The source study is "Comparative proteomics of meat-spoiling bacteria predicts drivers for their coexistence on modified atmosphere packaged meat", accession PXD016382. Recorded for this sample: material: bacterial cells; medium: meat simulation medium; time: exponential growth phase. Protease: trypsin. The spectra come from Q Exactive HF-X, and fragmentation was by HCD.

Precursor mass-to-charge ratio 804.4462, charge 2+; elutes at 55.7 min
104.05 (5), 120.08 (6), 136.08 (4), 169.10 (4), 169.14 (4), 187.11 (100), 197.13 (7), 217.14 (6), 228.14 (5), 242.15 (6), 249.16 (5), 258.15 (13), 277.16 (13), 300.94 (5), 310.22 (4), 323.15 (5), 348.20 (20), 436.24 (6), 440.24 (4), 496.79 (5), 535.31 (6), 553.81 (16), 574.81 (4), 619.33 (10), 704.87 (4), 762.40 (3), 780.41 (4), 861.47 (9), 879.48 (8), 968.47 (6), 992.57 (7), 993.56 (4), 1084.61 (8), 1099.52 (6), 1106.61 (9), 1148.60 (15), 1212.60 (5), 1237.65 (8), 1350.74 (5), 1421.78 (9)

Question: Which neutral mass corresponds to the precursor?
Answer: 1606.878 Da = 2 × (m/z − 1.00728).

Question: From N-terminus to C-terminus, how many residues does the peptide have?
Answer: 16 residues long.

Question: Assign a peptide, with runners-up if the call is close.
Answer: ANHIVSGTVINMLAPA
How sure: firm, 99%
Lower-ranked matches: nothing close

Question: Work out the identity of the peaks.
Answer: {"immonium M": 104.05, "y2-H2O+": 169.10, "y2+": 187.11, "int(IN)": 228.14, "y3+": 258.15, "b3+": 323.15, "b4+": 436.24, "b9++": 440.24, "b10++": 496.79, "b5+": 535.31, "b11++": 553.81, "b12++": 619.33, "b8-H2O+": 762.40, "b8+": 780.41, "b9-H2O+": 861.47, "b9+": 879.48, "b10+": 992.57, "b11+": 1106.61, "b12+": 1237.65, "b13+": 1350.74, "b14+": 1421.78}

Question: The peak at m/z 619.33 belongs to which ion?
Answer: m/z 619.33 is identified as b12++, representing the first 12 residues (ANHIVSGTVINM), charge 2+.

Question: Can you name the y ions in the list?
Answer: y2 and y3.